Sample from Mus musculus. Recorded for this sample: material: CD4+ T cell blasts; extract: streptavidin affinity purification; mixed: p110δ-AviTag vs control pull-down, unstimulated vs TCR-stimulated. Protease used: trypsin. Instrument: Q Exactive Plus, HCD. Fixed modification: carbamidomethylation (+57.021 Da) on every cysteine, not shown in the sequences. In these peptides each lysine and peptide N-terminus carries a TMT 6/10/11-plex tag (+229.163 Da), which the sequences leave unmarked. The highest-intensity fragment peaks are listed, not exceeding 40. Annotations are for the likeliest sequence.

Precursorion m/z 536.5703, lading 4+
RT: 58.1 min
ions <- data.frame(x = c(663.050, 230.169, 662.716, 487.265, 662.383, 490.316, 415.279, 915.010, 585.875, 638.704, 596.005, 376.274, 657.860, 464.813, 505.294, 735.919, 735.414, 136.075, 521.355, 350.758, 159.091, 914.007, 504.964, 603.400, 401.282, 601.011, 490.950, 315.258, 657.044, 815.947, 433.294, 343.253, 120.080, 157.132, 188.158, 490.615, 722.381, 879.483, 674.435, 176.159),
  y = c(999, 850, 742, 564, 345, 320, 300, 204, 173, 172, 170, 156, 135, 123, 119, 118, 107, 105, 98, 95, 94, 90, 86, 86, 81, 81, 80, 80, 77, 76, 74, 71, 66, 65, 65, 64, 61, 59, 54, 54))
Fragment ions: no assignments
Match: unknown